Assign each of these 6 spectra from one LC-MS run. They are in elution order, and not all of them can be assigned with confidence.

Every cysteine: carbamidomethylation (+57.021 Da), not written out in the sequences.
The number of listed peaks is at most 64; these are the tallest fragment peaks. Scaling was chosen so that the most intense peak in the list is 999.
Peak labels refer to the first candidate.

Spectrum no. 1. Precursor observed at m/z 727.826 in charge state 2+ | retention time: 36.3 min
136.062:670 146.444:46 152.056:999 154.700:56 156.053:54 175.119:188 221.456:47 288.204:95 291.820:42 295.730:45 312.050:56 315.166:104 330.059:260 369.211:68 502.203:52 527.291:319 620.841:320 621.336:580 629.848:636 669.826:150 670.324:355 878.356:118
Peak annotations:
175.119 → y1+
288.204 → y2+
315.166 → b3+
Interpretation: QSVVY(+79.97)GGKS(+79.97)TIR, probability 0.35; alternatively QSVVY(+79.97)GGKST(+79.97)IR, probability 0.20; alternatively QSVVYGGKS(+79.97)T(+79.97)IR, probability 0.20; alternatively QS(+79.97)VVY(+79.97)GGKSTIR, probability 0.05

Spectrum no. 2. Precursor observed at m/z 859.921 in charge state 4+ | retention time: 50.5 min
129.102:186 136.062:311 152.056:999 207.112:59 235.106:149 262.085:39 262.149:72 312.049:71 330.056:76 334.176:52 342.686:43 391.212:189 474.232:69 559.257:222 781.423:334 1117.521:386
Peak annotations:
1117.521 → y11+
559.257 → y11++
235.106 → b2+
334.176 → b3+
129.102 → y1-H2O+
207.112 → a2+
Interpretation: SFVKPPS(+79.97)LANLDKVNSNSLDLPSSSDTTHASK, probability 0.20; alternatively SFVKPPSLANLDKVNSNS(+79.97)LDLPSSSDTTHASK, probability 0.20; alternatively SFVKPPSLANLDKVNS(+79.97)NSLDLPSSSDTTHASK, probability 0.20

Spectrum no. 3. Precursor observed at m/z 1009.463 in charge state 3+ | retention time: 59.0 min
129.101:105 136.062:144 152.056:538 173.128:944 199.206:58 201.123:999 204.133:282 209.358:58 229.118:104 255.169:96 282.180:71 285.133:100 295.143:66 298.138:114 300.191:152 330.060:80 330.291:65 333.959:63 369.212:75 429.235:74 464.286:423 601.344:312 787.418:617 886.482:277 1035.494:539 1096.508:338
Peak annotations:
204.133 → y2+
464.286 → y4+
601.344 → y5+
787.418 → y6+
886.482 → y7+
201.123 → b2+
300.191 → b3+
429.235 → b4+
129.101 → y1-H2O+
282.180 → b3-H2O+
173.128 → a2+
229.118 → internal VE
285.133 → internal HF
Interpretation: SLVESVSSS(+79.97)PNKESNEEEQVWHFLGK, probability 0.35; alternatively SLVESVSSSPNKES(+79.97)NEEEQVWHFLGK, probability 0.15; alternatively SLVESVS(+79.97)SSPNKESNEEEQVWHFLGK, probability 0.15; alternatively SLVES(+79.97)VSSSPNKESNEEEQVWHFLGK, probability 0.10

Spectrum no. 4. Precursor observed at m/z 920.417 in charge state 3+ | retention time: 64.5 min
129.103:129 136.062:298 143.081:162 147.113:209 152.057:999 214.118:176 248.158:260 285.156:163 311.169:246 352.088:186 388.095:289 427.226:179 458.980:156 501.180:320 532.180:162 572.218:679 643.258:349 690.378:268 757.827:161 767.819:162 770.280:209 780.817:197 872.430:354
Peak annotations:
147.113 → y1+
248.158 → y2+
690.378 → y6+
143.081 → b2+
214.118 → b3+
285.156 → b4+
427.226 → b6+
872.430 → b11+
129.103 → y1-H2O+
352.088 → internal PSS(+79.97)
Interpretation: AAAAAAAATMALAAPSS(+79.97)PTPES(+79.97)PTMLTK, probability 0.40; alternatively AAAAAAAATMALAAPSSPT(+79.97)PES(+79.97)PTMLTK, probability 0.15; alternatively AAAAAAAATMALAAPS(+79.97)SPTPES(+79.97)PTMLTK, probability 0.10; alternatively AAAAAAAATMALAAPSS(+79.97)PT(+79.97)PESPTMLTK, probability 0.10

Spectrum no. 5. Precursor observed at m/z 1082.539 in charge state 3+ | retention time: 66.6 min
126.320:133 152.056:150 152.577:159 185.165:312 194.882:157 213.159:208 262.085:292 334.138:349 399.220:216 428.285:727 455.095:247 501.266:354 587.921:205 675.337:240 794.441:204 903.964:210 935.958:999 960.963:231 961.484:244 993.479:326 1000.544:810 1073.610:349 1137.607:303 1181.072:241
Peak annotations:
428.285 → y4+
1000.544 → y9+
1137.607 → y10+
935.958 → y16++
213.159 → b2+
399.220 → b4+
1073.610 → y10-CH4SO+
903.964 → y16-CH4SO++
185.165 → a2+
262.085 → internal TC
334.138 → internal GEF
Interpretation: LVGEFLEVTCINPTFICDHPQIM(+15.99)SPLAK, probability 0.60

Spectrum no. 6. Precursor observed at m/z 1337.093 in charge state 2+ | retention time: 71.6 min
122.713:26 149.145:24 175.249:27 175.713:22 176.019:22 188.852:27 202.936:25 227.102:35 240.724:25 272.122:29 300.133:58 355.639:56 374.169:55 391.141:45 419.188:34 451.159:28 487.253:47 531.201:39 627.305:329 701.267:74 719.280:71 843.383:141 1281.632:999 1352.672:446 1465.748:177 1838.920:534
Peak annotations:
627.305 → y5+
843.383 → y7+
1281.632 → y11+
1352.672 → y12+
1465.748 → y13+
1838.920 → y16+
272.122 → b3-H2O+
419.188 → b4-H2O+
227.102 → internal PE
374.169 → internal PEF
487.253 → internal PEFL
Interpretation: TSTFCGT(+79.97)PEFLAPEVLTDTSYTR, probability 0.40; alternatively TS(+79.97)TFCGTPEFLAPEVLTDTSYTR, probability 0.25; alternatively TST(+79.97)FCGTPEFLAPEVLTDTSYTR, probability 0.15; alternatively T(+79.97)STFCGTPEFLAPEVLTDTSYTR, probability 0.10

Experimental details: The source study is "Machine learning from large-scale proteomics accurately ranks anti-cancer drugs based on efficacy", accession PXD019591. The analysed material came from Homo sapiens. Sample details: material: cancer cell line. Digest: trypsin. The mass spectrometer was Q Exactive Plus.